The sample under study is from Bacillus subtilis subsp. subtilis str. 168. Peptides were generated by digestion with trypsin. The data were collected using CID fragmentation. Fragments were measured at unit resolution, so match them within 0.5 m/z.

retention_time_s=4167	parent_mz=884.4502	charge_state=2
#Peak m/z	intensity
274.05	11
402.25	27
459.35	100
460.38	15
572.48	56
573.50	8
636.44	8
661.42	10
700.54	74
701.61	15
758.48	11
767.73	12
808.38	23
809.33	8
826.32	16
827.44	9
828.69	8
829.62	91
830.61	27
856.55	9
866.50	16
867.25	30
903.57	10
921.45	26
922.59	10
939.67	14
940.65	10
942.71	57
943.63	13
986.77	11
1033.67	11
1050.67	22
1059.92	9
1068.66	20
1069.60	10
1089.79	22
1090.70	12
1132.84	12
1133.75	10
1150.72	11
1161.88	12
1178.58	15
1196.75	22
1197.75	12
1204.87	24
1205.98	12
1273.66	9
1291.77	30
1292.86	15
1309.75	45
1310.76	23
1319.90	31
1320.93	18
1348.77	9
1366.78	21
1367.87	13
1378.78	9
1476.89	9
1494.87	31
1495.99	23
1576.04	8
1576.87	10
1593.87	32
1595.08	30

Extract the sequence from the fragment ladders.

Precursor m/z 884.4502, charge 2+, neutral mass 1766.886 Da.

In the y series, reading runs from the C-terminus and begins at water plus a proton (19.018):
y? 402.25: +383.23 = a stretch that the mass alone does not identify
y? 459.35: +57.10 = G
y? 572.48: +113.13 = L/I
y? 700.54: +128.06 = K/Q
y? 829.62: +129.08 = E
y? 942.71: +113.09 = L/I
y? 1089.79: +147.08 = F
y? 1204.87: +115.08 = D
y? 1319.90: +115.03 = D
Remainder from the last y ion to MH+: 447.99 = a stretch that the mass alone does not identify

b series read N-terminus first; origin at a proton (1.007):
b? 939.67: +938.66 = a stretch that the mass alone does not identify
b? 1068.66: +128.99 = E
b? 1196.75: +128.09 = K/Q
b? 1309.75: +113.00 = L/I
b? 1366.78: +57.03 = G
b? 1494.87: +128.09 = K/Q
b? 1593.87: +99.00 = V
Spacing between the final b ion and MH+ minus water: 156.01 = R

From these steps alone: {447.99}DDFLE(K/Q)LG(K/Q)VR. Mass does not tell L from I, so L stands for either.

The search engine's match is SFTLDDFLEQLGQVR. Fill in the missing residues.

447.99: SFTL, 448.232 by calculation
Peptide mass: 1766.884 Da (calculated).

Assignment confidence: high, 99%
Explained peaks:
402.25  y3
459.35  y4
460.38  y4 13C
572.48  y5
573.50  y5 13C
661.42  b6-H2O
700.54  y6
701.61  y6 13C
767.73  y13^2
829.62  y7
830.61  y7 13C
939.67  b8
940.65  b8 13C
942.71  y8
943.63  y8 13C
1050.67  b9-H2O
1068.66  b9
1069.60  b9 13C
1089.79  y9
1090.70  y9 13C
1196.75  b10
1197.75  b10 13C
1204.87  y10
1205.98  y10 13C
1291.77  b11-H2O
1292.86  b11-H2O 13C
1309.75  b11
1310.76  b11 13C
1319.90  y11
1320.93  y11 13C
1348.77  b12-H2O
1366.78  b12
1367.87  b12 13C
1476.89  b13-H2O
1494.87  b13
1495.99  b13 13C
1576.87  b14-NH3
1593.87  b14